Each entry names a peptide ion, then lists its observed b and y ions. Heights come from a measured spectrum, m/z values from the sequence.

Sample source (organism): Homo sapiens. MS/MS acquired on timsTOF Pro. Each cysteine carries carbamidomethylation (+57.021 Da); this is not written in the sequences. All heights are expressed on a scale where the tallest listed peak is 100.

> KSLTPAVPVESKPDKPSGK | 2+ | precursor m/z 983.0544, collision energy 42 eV
{388.219, 78} <y4+>
{430.266, 42} <b4+>
{516.314, 16} <y5+>
{598.356, 57} <b6+>
{697.424, 58} <b7+>
{728.394, 100} <y7+>
{1268.684, 28} <y12+>

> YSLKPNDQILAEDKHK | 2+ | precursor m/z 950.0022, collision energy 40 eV
{251.103, 73} <b2+>
{284.172, 33} <y2+>
{364.187, 100} <b3+>
{412.267, 15} <y3+>
{492.282, 76} <b4+>
{527.294, 54} <y4+>
{589.334, 64} <b5+>
{656.336, 91} <y5+>
{727.373, 84} <y6+>
{818.404, 33} <b7+>
{840.457, 43} <y7+>
{953.541, 90} <y8+>
{1081.600, 15} <y9+>
{1372.711, 49} <b12+>
{1407.723, 33} <y12+>

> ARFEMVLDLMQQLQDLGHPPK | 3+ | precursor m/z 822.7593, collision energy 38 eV
{244.166, 65} <y2+>
{341.218, 100} <y3+>
{367.686, 53} <b6++>
{424.228, 72} <b7++>
{478.277, 42} <y4+>
{481.742, 53} <b8++>
{502.780, 54} <y9++>
{504.257, 42} <b4+>
{535.299, 25} <y5+>
{538.284, 64} <b9++>
{603.804, 57} <b10++>
{630.838, 24} <y11++>
{635.297, 76} <b5+>
{648.383, 31} <y6+>
{667.833, 34} <b11++>
{696.359, 23} <y12++>
{731.863, 9} <b12++>
{734.365, 66} <b6+>
{752.901, 46} <y13++>
{763.410, 52} <y7+>
{788.405, 46} <b13++>
{810.414, 47} <y14++>
{847.449, 22} <b7+>
{891.468, 40} <y8+>
{909.948, 25} <b15++>
{962.476, 42} <b8+>
{966.490, 53} <b16++>
{1004.552, 63} <y9+>
{1063.530, 41} <b18++>
{1075.560, 47} <b9+>
{1132.611, 37} <y10+>
{1206.601, 19} <b10+>
{1260.670, 21} <y11+>
{1334.660, 19} <b11+>